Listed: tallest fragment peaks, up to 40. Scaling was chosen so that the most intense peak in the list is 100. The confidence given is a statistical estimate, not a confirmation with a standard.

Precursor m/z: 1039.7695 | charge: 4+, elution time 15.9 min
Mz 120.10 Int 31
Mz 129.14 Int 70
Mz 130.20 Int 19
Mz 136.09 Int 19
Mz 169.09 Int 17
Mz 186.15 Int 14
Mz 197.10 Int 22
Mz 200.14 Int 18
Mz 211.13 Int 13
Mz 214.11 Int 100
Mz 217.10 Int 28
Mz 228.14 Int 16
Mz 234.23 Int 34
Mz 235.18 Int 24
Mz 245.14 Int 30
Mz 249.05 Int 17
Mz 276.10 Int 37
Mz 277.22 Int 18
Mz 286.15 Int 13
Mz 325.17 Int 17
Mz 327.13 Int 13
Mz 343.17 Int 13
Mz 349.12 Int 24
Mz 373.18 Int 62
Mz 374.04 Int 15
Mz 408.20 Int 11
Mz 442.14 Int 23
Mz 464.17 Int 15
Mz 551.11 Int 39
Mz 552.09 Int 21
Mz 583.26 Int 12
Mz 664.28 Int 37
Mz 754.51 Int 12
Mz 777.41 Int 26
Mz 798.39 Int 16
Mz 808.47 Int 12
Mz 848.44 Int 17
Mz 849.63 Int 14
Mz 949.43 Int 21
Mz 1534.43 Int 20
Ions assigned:
ion	m/z
y2 +SK	234.23
y3 +D	349.12
y4 +D	464.17
y5 +S	551.11
y5(2+)	276.10
y6 +L	664.28
y7 +L	777.41
y8 +A	848.44
y9 +T	949.43
b2 +VN	214.11
b3 +I	327.13
b4 +D	442.14
b7(2+) +FEP	408.20
y1-H2O	129.14
y2-NH3	217.10
b2-NH3	197.10
b7-NH3	798.39
a2	186.15
immonium F	120.10
immonium Y	136.09
Suggested sequence: VNIDFEPFKPINTSLYLC[Carbamidomethyl]DNKFHTEALTALLSDDSK
How sure: 0.90
Mods: carbamidomethylation on C18
Molecular formula: C187H287N45O60S
Calculated mass: 4155.0511 Da
Error: -0.5 ppm
Matched intensity: 61%
Cleavages seen: 12 of 35
Observed mass: 4155.049 Da
Order not shown by the fragments: V1-N2, F5-P7, F8-L27, S35-K36

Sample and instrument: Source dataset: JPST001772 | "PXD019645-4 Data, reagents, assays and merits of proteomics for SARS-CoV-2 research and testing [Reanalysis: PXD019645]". Protein digestion was performed with trypsin. Instrument: Orbitrap Fusion Lumos. Fragments were measured at unit resolution, so match them within 0.5 m/z.